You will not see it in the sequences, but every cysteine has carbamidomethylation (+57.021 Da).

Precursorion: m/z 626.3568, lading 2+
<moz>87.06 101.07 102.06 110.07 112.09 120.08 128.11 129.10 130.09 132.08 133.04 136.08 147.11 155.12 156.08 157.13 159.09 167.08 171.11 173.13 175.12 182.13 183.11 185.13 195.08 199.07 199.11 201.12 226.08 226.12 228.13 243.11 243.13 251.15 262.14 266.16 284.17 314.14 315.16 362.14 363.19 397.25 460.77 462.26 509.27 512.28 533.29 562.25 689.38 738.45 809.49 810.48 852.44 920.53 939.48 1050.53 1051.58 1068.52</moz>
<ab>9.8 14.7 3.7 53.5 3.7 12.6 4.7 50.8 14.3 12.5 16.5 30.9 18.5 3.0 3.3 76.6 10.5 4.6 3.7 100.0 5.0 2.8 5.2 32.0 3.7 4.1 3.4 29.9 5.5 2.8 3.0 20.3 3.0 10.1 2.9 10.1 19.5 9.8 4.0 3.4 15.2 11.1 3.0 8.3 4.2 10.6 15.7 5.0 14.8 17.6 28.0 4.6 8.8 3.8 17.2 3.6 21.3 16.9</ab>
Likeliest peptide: TVNQALLDLHK
Confidence in the match: very high
Alternatives: none in contention
Chemical formula: C55H94N16O17 | Monoisotopic mass: 1250.6983 Da | Error: +0.6 ppm | Bonds covered: 8 of 10 | Protein match: Ferritin (DPMN_005114, A0A9D4RTK9) | Position in protein: 107-117
What each peak is: y1 = 147.11, y2 = 284.17, y3 = 397.25, y4 = 512.28, y6 = 738.45, y7 = 809.49, y9 = 1051.58, b2 = 201.12, b3 = 315.16, y1-18 = 129.10, y1-17 = 130.09, y2-18 = 266.16, y8-17^2 = 460.77, b2-18 = 183.11, a2 = 173.13, int(NQ) = 243.11, int(LH) = 251.15, int(NQA) = 314.14, imm. N = 87.06, imm. Q = 101.07, imm. H = 110.07
Probably co-isolated: AIESYGVAVTDK, charge 2, m/z 626.82; its peaks: b2 = 185.13, y2 = 262.14, y3 = 363.19, y4 = 462.26, y5 = 533.29, y7 = 689.38, y8 = 852.44, y9 = 939.48, y10 = 1068.52

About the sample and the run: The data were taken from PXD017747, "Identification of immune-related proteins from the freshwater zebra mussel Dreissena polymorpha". The sample was sourced from Dreissena polymorpha. Digestion: trypsin. Measured on Q Exactive HF.